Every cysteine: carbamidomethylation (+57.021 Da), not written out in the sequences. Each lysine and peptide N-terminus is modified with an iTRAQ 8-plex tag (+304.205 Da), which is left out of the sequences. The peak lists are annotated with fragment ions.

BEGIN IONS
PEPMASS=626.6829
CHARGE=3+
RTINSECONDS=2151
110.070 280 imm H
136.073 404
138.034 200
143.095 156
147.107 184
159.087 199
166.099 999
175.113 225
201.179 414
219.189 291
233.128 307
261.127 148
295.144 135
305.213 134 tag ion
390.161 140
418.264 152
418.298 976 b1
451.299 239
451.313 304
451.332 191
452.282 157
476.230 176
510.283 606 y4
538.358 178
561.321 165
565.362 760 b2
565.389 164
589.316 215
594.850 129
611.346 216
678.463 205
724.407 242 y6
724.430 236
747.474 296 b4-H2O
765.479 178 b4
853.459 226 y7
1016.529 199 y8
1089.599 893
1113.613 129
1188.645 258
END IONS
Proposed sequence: LFLSPYELTPTHR
P(correct): 0.99
Lower-ranked matches: none in contention
PTMs: only the fixed ones
Elemental formula: C81[13C]7H136N21[15N]O23
Calculated mass: 1877.0354 Da
Precursor error: -4.5 ppm
Matched intensity: 33%
Bond coverage: 7 of 12
Neutral mass: 1877.027 Da

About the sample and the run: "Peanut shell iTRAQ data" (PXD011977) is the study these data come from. This one is from Arachis hypogaea. Conditions of this sample: run type: fraction series; material: shell; extract: high-pH reversed-phase peptide fraction; itraq channels: mixed treatment conditions. The protein sample was treated with trypsin for digestion. For these measurements the instrument was TripleTOF 5600.